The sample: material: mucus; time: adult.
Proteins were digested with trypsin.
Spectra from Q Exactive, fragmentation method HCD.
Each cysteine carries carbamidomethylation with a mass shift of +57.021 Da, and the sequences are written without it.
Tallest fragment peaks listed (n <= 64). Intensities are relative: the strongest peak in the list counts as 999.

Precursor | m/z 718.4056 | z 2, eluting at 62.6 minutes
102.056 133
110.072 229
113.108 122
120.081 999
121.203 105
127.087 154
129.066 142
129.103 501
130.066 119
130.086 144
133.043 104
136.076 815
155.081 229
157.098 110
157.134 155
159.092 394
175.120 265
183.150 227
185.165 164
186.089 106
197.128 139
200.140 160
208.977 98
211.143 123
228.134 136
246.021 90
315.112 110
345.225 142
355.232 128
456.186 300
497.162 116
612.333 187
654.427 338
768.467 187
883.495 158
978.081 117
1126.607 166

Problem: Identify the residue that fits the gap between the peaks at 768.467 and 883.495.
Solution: The observed gap, 115.028, agrees with the residue mass of aspartate (D), 115.027.

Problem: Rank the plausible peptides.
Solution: LVPGWDNPIVIGR (confidence 99%)

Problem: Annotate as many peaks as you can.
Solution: 175.120 is y1 +R, 345.225 is y3 +IG, 654.427 is y6 +PIV, 768.467 is y7 +N, 883.495 is y8 +D, 1126.607 is y10 +GW, 612.333 is y11(2+) +P, 185.165 is a2, 456.186 is internal-PGWD, 159.092 is W immonium

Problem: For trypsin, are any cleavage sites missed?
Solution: None present.

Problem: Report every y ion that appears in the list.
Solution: y1, y3, y6, y7, y8, y10 and y11.

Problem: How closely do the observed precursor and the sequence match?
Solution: Computed m/z 718.4064, giving -1.2 ppm error.

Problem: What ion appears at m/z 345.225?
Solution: The peak at m/z 345.225 belongs to y3, i.e. the last 3 residues (IGR), charge 1+.